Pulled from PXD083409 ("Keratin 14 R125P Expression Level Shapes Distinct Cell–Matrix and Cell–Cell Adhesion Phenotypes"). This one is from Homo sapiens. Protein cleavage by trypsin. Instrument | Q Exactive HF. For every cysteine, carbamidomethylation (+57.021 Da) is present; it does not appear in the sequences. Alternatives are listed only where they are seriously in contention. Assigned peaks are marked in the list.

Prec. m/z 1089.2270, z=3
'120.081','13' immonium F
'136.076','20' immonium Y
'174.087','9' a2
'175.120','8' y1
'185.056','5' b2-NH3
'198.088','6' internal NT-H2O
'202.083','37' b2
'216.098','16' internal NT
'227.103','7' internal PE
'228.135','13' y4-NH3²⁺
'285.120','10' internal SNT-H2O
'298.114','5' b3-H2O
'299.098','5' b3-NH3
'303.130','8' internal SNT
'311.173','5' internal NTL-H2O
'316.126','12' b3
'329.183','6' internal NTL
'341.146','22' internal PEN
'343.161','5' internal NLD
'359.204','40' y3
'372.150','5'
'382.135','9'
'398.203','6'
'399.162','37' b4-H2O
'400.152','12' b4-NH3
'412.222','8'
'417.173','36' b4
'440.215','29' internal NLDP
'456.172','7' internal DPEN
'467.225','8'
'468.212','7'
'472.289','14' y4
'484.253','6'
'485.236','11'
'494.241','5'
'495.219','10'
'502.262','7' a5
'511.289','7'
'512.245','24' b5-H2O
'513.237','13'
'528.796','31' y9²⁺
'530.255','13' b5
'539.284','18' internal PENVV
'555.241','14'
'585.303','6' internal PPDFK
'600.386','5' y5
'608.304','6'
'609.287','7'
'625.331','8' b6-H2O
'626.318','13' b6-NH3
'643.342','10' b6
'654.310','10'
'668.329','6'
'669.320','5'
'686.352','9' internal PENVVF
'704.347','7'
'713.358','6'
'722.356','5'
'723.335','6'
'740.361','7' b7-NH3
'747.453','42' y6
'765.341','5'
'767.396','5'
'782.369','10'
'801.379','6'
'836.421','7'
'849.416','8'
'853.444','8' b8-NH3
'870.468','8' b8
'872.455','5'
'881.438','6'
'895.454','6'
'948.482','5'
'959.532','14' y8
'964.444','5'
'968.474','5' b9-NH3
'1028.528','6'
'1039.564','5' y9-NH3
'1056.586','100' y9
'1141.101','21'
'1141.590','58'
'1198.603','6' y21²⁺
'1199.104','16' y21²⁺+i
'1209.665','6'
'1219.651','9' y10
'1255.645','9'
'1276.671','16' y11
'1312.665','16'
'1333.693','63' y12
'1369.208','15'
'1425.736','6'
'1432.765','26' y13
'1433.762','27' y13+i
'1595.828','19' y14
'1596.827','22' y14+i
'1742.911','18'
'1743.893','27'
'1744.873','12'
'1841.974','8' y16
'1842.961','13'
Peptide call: NSNTLLNLDPENVVFYVGGYPPDFKLPSR (prob. 99%)
Molecular formula: C150H225N37O45
Calculated monoisotopic mass: 3264.6455 Da
Explained intensity: 68%
Bond coverage: 19 of 28
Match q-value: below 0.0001
From protein: Laminin subunit alpha-3 (LAMA3, Q16787)
Location: 2524-2552
Precursor neutral mass: 3264.659 Da
Residues whose order the peaks leave open: N1-S2, N7-L8, D9-V13, V14-F15, P22-D23, P27-S28